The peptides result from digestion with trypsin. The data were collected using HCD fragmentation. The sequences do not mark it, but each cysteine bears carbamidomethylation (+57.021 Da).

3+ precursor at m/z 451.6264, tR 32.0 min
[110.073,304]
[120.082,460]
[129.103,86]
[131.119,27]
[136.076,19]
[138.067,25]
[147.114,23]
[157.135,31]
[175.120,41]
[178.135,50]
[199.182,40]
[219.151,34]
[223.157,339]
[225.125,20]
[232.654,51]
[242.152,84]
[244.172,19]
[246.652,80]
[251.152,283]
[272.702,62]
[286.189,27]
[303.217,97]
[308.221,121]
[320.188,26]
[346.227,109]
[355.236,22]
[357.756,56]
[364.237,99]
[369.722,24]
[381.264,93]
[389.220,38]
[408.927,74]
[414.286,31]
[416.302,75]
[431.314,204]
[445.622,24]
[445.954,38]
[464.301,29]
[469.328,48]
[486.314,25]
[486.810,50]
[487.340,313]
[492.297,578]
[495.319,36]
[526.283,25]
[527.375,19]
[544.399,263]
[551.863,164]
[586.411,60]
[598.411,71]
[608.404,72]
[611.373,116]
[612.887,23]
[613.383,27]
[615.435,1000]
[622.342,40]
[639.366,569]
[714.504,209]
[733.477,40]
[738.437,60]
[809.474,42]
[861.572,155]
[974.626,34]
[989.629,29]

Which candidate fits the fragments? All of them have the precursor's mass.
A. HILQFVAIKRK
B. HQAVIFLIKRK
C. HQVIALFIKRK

Best fit: A
Matched ions (b and y): 23 for A, 7 for B and 7 for C.

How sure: 99%
Annotation:
110.073 Imm-H
120.082 Imm-F
129.103 y1-H2O
147.114 y1
223.157 a2
242.152 int LQ
246.652 b4(2+)
251.152 b2
272.702 y4(2+)
286.189 y2-NH3
303.217 y2
308.221 y5(2+)
320.188 b5(2+)
346.227 b3-H2O
355.236 int ILQ
357.756 y6(2+)
364.237 b3
369.722 b6(2+)
389.220 int LQF
414.286 y3-NH3
431.314 y3
445.622 prec-H2O(3+)
445.954 prec-NH3(3+)
464.301 a4
469.328 int AIKR
486.810 y8-NH3(2+)
492.297 b4
495.319 y8(2+)
527.375 y4-NH3
544.399 y4
551.863 y9(2+)
598.411 y5-NH3
608.404 y10(2+)
611.373 a5
615.435 y5
622.342 b5-NH3
639.366 b5
714.504 y6
738.437 b6
809.474 b7
861.572 y7
989.629 y8